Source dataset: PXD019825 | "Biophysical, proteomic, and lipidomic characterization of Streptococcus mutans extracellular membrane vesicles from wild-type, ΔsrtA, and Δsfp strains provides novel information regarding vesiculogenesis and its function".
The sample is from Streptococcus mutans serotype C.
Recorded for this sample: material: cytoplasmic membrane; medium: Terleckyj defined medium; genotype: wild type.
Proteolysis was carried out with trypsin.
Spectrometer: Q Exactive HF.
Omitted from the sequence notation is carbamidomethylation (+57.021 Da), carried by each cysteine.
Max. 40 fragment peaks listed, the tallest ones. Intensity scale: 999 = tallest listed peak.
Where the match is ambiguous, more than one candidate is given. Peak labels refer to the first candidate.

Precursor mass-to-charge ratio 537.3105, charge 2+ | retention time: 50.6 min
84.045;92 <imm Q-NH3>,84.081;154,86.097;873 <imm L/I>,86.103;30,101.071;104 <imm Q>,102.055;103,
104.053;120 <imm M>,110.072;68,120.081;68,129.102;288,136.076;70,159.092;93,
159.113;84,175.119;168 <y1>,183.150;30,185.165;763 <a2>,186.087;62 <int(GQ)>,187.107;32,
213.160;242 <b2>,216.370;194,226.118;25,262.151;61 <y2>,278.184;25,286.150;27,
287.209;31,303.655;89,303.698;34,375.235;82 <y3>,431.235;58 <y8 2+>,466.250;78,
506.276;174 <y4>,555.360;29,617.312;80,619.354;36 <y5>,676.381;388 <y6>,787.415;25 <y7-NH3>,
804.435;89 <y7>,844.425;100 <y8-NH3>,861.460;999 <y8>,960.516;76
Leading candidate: LVGQGIMLSR [99%]
Modifications: none; Calculated monoisotopic mass: 1072.6063 Da; Precursor mass error: +0.1 ppm; Matched intensity: 72%; Bonds covered: 8 of 9; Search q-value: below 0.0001; Protein's organism: Streptococcus mutans; Order not fixed by the main ion series: L1-V2